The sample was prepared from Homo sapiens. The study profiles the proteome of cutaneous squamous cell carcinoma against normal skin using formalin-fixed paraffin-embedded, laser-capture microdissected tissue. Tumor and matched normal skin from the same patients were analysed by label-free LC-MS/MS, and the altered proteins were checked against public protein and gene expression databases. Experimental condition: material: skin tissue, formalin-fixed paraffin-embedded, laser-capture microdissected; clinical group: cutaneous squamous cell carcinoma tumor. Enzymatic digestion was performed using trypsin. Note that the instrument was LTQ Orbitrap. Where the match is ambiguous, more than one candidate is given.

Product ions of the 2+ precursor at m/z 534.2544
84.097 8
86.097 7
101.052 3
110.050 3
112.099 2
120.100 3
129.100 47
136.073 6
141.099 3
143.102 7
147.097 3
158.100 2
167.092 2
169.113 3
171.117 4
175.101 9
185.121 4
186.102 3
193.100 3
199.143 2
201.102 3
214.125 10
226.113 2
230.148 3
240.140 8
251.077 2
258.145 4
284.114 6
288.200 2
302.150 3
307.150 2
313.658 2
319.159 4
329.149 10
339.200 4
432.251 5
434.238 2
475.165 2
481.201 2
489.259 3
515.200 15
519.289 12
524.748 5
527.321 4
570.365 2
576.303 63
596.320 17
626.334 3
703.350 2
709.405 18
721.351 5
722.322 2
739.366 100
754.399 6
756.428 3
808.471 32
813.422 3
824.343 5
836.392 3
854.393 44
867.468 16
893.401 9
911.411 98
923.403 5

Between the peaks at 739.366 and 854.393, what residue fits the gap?
The match is aspartate (D): gap 115.027, residue mass 115.027.

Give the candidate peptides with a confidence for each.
{"[+57.0215]-VGDYGSLSGR": "high"}

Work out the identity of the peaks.
86.097 immonium L/I
129.100 a1
136.073 immonium Y
258.145 int. GSL
302.150 y3-NH3
329.149 b3
432.251 y4
519.289 y5
576.303 y6
721.351 y7-H2O
739.366 y7
836.392 y8-H2O
854.393 y8
893.401 b9
911.411 y9

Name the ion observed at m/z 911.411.
You are looking at y9 at m/z 911.411, which corresponds to the last 9 residues (GDYGSLSGR), charge 1+.

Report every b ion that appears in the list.
b3 and b9.